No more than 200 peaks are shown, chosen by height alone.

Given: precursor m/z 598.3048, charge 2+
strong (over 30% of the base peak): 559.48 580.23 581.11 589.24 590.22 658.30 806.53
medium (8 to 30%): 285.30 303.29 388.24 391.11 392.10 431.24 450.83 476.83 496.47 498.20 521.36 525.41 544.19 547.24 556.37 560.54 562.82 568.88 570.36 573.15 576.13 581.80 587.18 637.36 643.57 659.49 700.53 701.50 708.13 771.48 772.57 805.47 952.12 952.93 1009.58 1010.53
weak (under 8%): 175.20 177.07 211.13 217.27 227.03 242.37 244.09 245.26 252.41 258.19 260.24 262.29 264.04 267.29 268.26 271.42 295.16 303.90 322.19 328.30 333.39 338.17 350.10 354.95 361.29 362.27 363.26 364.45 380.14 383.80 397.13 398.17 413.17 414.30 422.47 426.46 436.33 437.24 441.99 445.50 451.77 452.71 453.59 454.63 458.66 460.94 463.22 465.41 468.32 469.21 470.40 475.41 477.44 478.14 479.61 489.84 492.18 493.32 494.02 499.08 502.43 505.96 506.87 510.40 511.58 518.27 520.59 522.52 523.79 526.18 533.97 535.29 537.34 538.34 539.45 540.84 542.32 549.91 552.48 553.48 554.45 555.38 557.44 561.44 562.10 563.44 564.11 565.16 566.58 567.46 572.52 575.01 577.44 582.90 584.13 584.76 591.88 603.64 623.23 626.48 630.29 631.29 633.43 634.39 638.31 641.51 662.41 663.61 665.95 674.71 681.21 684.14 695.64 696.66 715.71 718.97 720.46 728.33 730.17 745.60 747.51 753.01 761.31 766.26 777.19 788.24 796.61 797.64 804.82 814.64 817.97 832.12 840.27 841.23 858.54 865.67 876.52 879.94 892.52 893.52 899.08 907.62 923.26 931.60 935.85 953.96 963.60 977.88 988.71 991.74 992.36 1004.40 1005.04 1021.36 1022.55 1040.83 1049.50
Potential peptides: {"WGFFVQQQR": 0.99}
Modified residues: none | Matched intensity: 27% | Bonds covered: 7 of 8 | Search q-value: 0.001 | Source protein: GLC7-interacting protein 3 (GIP3, Q03016) | Protein's organism: Saccharomyces cerevisiae | Observed mass: 1194.595 Da
Explained peaks: 244.09 = b2+; 303.29 = y2+; 391.11 = b3+; 431.24 = y3+; 476.83 = y7++; 559.48 = y4+; 560.54 = y4+ M+1; 589.24 = precursor-H2O++; 590.22 = precursor-NH3++; 637.36 = b5+; 658.30 = y5+; 659.49 = y5+ M+1; 805.47 = y6+; 1009.58 = y8+

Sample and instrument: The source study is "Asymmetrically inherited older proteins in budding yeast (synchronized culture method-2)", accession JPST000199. Material from Saccharomyces cerevisiae was analysed. Sample details: run type: fraction series; material: mother cells; time: one synchronized cell cycle from virgin G1 cells; fraction: 22. Peptides were produced with trypsin as the protease. The instrument in this experiment was LTQ Orbitrap. Fragment m/z values are accurate only to about 0.5.